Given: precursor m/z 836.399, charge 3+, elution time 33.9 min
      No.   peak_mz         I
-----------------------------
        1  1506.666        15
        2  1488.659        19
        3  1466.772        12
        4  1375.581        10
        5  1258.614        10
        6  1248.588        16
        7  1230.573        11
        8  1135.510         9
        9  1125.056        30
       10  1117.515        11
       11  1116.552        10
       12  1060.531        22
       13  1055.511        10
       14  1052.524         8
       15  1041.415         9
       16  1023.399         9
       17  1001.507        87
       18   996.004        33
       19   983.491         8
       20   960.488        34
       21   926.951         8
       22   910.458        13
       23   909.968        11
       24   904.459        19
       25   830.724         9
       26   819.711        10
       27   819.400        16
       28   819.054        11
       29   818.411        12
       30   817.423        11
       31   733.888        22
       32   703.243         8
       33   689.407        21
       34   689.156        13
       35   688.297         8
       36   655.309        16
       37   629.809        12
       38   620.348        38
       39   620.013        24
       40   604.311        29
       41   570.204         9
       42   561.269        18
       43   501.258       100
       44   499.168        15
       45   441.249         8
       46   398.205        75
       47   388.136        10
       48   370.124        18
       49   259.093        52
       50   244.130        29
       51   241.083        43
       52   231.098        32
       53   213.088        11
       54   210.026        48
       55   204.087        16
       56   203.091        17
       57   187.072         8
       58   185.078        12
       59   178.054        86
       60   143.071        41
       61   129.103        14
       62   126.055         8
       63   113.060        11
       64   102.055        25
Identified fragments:
244.130	y2 +PQ
398.205	y4 +PG
561.269	y5 +Y
817.423	y7 +QK
904.459	y8 +S
1001.507	y9 +P
501.258	y9(2+)
1466.772	y14
733.888	y14(2+)
909.968	y17(2+) +NTH
960.488	y18(2+) +T
996.004	y19(2+) +A
1060.531	y20(2+) +E
1125.056	y21(2+) +E
259.093	b2 +EE
388.136	b3 +E
1041.415	b9
1506.666	b14
983.491	y9-18
241.083	b2-18
370.124	b3-18
499.168	b4-18
570.204	b5-18
1023.399	b9-18
1375.581	b13-18
688.297	b13-18(2+)
1488.659	b14-18
102.055	a1
231.098	a2
830.724	parent-17(3+)
441.249	internal PSQK
604.311	internal PSQKY
Putative IDs:
1. EEEEATNTHPPASLPSQKYPGPQ, almost certain, 99%
Matched intensity: 60%
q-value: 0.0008
Taxon: Homo sapiens
Precursor neutral mass: 2506.175 Da
Order taken from the database: N7-H9, P10-L14, Q17-K18, P20-G21, P22-Q23

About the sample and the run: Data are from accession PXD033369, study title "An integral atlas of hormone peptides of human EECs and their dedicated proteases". Species of origin: Homo sapiens. The sample: genotype: wild type. The workflow contained no protease digestion step. Instrument used: Orbitrap Exploris 480.